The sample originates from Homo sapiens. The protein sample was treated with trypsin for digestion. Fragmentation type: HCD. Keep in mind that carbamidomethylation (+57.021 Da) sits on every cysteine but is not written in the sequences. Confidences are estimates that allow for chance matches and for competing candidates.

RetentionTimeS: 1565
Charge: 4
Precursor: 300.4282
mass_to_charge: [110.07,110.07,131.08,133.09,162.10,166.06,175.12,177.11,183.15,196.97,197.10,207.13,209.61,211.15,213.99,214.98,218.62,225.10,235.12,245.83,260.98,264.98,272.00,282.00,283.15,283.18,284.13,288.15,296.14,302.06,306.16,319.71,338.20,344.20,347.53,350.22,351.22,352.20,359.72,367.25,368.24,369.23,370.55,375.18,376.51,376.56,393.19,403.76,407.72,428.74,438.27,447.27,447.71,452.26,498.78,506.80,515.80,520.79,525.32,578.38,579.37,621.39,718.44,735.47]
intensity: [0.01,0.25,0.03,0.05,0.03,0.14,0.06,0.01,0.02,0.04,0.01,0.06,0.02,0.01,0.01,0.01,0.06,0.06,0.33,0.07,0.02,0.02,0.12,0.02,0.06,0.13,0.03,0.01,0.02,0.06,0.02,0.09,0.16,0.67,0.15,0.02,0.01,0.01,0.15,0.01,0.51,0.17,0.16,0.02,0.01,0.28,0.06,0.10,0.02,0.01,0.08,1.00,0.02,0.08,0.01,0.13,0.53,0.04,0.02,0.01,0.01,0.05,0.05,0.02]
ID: APHSAPLRPPR
Conf.: 99%
Calculated monoisotopic mass: 1197.6731 Da
Error: +8.8 ppm
Matched intensity: 75%
Organism: Homo sapiens
Neutral mass: 1197.684 Da
Stretches of unproven order: L7-R8
Explained peaks: 175.12 -> y1+, 369.23 -> y3+, 319.71 -> y5++, 735.47 -> y6+, 368.24 -> y6++, 245.83 -> y6+++, 403.76 -> y7++, 447.27 -> y8++, 515.80 -> y9++, 344.20 -> y9+++, 376.56 -> y10+++, 306.16 -> b3+, 393.19 -> b4+, 197.10 -> b4++, 351.22 -> y3-H2O+, 352.20 -> y3-NH3+, 621.39 -> y5-NH3+, 718.44 -> y6-NH3+, 359.72 -> y6-NH3++, 438.27 -> y8-H2O++, 506.80 -> y9-H2O++, 288.15 -> b3-H2O+, 375.18 -> b4-H2O+, 183.15 -> int PL-CO, 207.13 -> int PH-CO, 211.15 -> int PL, 225.10 -> int HS, 235.12 -> int PH, 296.14 -> int HSA, 367.25 -> int PLR, 110.07 -> immonium H